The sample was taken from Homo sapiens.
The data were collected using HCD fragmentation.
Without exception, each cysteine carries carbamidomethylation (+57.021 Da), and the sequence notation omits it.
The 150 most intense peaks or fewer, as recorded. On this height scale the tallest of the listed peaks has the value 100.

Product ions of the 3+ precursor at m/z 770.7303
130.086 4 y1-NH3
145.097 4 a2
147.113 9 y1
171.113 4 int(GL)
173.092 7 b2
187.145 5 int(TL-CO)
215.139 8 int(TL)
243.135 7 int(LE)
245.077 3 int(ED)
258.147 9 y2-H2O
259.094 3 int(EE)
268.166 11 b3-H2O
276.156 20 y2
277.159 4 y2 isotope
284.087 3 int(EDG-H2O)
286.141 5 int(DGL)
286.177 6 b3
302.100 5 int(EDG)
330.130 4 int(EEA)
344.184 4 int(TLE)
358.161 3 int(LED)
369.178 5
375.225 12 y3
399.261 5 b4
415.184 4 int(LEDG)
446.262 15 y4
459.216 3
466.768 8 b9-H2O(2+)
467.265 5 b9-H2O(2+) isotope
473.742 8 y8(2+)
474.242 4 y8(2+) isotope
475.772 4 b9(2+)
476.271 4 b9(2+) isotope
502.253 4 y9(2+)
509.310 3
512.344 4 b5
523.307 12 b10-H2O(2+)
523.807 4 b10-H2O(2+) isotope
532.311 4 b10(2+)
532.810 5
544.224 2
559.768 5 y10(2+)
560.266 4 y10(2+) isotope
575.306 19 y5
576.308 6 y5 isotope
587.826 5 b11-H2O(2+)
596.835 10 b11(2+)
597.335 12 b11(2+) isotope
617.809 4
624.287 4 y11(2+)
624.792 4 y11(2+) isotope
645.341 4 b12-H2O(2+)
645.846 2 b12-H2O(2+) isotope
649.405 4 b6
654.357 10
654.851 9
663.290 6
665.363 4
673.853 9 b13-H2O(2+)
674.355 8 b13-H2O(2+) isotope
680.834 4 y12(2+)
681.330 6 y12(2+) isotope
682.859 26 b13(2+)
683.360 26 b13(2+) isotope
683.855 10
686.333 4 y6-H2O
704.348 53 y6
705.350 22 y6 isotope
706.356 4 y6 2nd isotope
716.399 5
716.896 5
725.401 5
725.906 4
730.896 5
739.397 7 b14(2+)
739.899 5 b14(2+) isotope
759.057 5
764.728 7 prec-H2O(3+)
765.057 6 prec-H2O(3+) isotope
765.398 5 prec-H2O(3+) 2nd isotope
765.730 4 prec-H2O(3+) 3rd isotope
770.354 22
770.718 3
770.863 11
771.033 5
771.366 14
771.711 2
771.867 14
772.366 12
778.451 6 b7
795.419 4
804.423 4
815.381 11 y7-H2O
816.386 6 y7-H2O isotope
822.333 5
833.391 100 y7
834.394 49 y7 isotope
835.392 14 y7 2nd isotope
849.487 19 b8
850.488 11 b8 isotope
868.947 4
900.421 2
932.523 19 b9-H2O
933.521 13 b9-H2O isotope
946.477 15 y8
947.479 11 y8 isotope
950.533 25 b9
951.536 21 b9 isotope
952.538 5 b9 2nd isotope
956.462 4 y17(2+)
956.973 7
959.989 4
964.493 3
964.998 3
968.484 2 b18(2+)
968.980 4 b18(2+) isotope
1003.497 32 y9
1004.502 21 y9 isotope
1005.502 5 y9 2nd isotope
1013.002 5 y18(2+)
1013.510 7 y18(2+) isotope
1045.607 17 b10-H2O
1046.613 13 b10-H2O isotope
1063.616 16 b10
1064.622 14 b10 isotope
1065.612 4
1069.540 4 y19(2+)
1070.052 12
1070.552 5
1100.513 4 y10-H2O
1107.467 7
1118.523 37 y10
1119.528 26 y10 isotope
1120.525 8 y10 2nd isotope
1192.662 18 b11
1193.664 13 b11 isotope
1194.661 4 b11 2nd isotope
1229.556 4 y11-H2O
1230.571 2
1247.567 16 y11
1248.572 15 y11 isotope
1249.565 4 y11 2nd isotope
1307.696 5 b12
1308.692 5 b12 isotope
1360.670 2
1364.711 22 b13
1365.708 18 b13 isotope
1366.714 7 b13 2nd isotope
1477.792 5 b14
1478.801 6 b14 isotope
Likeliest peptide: ATLLIHEATLEDGLEEEAVEK
Posterior probability: 99%
Theoretical neutral mass: 2309.1638 Da
Explained intensity: 83%
Backbone bonds with an ion: 19 of 20
Source protein: Zinc phosphodiesterase ELAC protein 2 (ELAC2, Q9BQ52)
Location: 680-700
Protein's organism: Homo sapiens
Precursor neutral mass: 2309.169 Da